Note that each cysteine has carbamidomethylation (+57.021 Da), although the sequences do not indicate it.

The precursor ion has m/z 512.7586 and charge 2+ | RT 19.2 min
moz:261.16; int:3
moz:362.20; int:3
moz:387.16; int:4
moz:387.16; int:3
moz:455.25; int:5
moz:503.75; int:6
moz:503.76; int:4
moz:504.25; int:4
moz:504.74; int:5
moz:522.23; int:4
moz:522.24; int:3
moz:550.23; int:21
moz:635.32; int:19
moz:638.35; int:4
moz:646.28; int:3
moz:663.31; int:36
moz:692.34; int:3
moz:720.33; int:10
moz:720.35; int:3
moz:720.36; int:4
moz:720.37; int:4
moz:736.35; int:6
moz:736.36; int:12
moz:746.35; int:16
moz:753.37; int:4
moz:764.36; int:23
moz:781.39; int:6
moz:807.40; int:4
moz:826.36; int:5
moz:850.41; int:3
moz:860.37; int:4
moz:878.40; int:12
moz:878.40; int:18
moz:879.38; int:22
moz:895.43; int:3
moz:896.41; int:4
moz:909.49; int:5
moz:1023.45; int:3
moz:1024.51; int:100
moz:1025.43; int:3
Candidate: DRDYLTNK
Match confidence: 99%
Molecular formula: C43H69N13O16
Precursor mass error: +4.0 ppm
From protein: N-acetylmuramoyl-L-alanine amidase (D1632_06280, A0A3M7LB26)
Species: Chryseobacterium nematophagum
What each peak is:
moz:261.16; int:3; ion:y2
moz:362.20; int:3; ion:y3
moz:387.16; int:4; ion:unknown
moz:387.16; int:3; ion:b3
moz:455.25; int:5; ion:y7²⁺
moz:503.75; int:6; ion:precursor-H2O²⁺
moz:503.76; int:4; ion:unknown
moz:504.25; int:4; ion:precursor-NH3²⁺
moz:504.74; int:5; ion:precursor-NH3²⁺ M+1
moz:522.23; int:4; ion:a4
moz:522.24; int:3; ion:unknown
moz:550.23; int:21; ion:b4
moz:635.32; int:19; ion:a5
moz:638.35; int:4; ion:y5
moz:646.28; int:3; ion:b5-NH3
moz:663.31; int:36; ion:b5
moz:692.34; int:3; ion:unknown
moz:720.33; int:10; ion:unknown
moz:720.35; int:3; ion:unknown
moz:720.36; int:4; ion:unknown
moz:720.37; int:4; ion:unknown
moz:736.35; int:6; ion:y6-NH3
moz:736.36; int:12; ion:a6
moz:746.35; int:16; ion:b6-H2O
moz:753.37; int:4; ion:y6
moz:764.36; int:23; ion:b6
moz:781.39; int:6; ion:unknown
moz:807.40; int:4; ion:unknown
moz:826.36; int:5; ion:unknown
moz:850.41; int:3; ion:a7
moz:860.37; int:4; ion:unknown
moz:878.40; int:12; ion:unknown
moz:878.40; int:18; ion:b7
moz:879.38; int:22; ion:unknown
moz:895.43; int:3; ion:unknown
moz:896.41; int:4; ion:unknown
moz:909.49; int:5; ion:y7
moz:1023.45; int:3; ion:unknown
moz:1024.51; int:100; ion:precursor
moz:1025.43; int:3; ion:unknown

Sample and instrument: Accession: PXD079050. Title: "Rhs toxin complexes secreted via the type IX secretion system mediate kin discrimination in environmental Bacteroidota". Organism of origin: Chryseobacterium nematophagum. Conditions of this sample: material: culture supernatant (secreted proteins); time: overnight culture; extract: TCA precipitation. The peptides result from digestion with trypsin. The mass spectrometer used for acquisition was timsTOF HT.